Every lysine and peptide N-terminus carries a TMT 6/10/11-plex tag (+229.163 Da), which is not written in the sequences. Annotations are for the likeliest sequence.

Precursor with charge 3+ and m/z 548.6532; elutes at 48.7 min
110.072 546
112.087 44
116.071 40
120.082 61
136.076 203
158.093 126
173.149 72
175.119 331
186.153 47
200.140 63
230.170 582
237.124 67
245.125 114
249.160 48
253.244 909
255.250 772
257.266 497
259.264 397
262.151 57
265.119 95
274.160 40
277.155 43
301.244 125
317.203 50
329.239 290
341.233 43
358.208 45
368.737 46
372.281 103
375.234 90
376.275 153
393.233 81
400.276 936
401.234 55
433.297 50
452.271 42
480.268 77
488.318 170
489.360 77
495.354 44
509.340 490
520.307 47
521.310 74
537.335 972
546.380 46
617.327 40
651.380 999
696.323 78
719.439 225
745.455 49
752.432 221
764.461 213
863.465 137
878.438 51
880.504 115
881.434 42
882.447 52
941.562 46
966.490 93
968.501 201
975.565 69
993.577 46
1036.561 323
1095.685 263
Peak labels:
mz,ion
175.119,y1 +R
262.151,y2 +S
375.234,y3 +L
488.318,y4 +L
752.432,y6 +TY
329.239,b1 +V
400.276,b2 +A
537.335,b3 +H
651.380,b4 +N
764.461,b5 +L
993.577,b7 +QT
158.093,y1-NH3
245.125,y2-NH3
358.208,y3-NH3
863.465,y7-NH3
975.565,b7-H2O
301.244,a1
372.281,a2
509.340,a3
237.124,int. TY-CO
249.160,int. YL-CO
265.119,int. TY
277.155,int. YL
110.072,H immonium
112.087,R-NH3 immonium
136.076,Y immonium
230.170,cleaved tag
Peptide: VAHNLQTYLLSR
Confidence in the match: very strong, 99%
PTMs: only the fixed ones; Molecular formula: C71[13C]4H123N20[15N]O20; Precursor error: +1.2 ppm; Bond coverage: 11 of 11; Protein match: isoleucine--tRNA ligase (KIW84_073892, A0A9D4VQP5); Location: 1120-1131; Protein's organism: Pisum sativum

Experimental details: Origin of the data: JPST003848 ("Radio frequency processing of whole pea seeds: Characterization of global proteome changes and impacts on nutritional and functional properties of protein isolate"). The sample was obtained from Lathyrus oleraceus subsp. oleraceus. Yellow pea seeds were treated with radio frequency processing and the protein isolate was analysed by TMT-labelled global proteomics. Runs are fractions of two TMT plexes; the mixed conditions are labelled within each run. Sample conditions: material: seed protein isolate. The proteins were cleaved with trypsin. The mass spectrometer used for acquisition was Q Exactive.